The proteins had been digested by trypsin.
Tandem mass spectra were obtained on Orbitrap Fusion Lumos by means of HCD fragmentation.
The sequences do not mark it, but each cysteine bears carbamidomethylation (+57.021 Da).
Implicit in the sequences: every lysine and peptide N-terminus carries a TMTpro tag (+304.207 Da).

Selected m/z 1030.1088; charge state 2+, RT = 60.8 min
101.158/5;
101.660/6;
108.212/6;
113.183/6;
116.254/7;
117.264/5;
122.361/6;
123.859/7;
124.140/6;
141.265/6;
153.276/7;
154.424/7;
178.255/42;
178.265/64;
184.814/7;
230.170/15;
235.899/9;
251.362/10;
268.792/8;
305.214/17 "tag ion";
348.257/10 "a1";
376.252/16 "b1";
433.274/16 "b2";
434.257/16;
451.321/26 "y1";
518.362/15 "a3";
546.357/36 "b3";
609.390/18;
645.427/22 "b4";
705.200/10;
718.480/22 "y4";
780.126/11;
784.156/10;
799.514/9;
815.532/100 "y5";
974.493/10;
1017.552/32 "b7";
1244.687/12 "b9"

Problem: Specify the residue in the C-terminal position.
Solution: K (lysine).

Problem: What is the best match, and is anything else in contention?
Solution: AGIVQEDVQPPGLK
Reliability: 0.99

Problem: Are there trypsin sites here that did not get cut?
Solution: Missed sites: 0.

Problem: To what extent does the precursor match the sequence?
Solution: The calculated m/z equals 1030.1058; accordingly, the error equals +2.9 ppm.

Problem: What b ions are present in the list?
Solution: b1, b2, b3, b4, b7 and b9.

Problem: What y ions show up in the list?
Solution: y1, y4 and y5.